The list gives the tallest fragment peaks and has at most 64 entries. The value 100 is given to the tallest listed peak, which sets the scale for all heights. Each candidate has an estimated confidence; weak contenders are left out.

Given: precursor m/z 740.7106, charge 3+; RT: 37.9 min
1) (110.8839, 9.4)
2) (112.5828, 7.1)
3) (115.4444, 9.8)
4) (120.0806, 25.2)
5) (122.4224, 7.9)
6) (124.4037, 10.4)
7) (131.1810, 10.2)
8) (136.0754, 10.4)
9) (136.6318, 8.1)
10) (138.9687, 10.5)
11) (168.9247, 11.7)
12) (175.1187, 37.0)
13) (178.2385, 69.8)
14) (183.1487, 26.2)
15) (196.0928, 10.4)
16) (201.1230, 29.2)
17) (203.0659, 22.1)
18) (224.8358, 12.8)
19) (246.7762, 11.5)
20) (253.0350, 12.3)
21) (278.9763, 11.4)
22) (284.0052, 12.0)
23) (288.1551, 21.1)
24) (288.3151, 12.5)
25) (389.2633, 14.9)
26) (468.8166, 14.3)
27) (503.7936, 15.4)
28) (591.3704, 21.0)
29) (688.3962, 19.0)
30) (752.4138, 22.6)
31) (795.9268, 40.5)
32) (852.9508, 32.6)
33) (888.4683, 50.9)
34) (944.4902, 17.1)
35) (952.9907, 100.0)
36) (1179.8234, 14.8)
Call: SDLEANSEALIQ[Deamidated]EIDFLRR
How sure: likely
Measured neutral mass: 2219.110 Da
Fragment annotation:
ion	m/z
F immonium	120.0806
y1	175.1187
b2	203.0659
a3	288.1551
y4	591.3704
y5-H2O	688.3962
y12^2	752.4138
y13^2	795.9268
y14^2	852.9508
y15^2	888.4683
y16^2	952.9907

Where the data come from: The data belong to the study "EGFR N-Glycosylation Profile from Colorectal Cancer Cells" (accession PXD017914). The sample was prepared from Homo sapiens. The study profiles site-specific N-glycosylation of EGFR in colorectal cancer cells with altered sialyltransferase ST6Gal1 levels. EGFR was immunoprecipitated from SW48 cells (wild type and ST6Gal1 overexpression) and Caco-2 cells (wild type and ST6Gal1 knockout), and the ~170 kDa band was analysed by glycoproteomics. Sample details: material: EGFR immunoprecipitate from colorectal cancer cells (in-gel digest); extract: EGFR immunoprecipitation, ~170 kDa gel band. Proteins were cut into peptides with trypsin. Instrument: Orbitrap Fusion (fragmentation by HCD).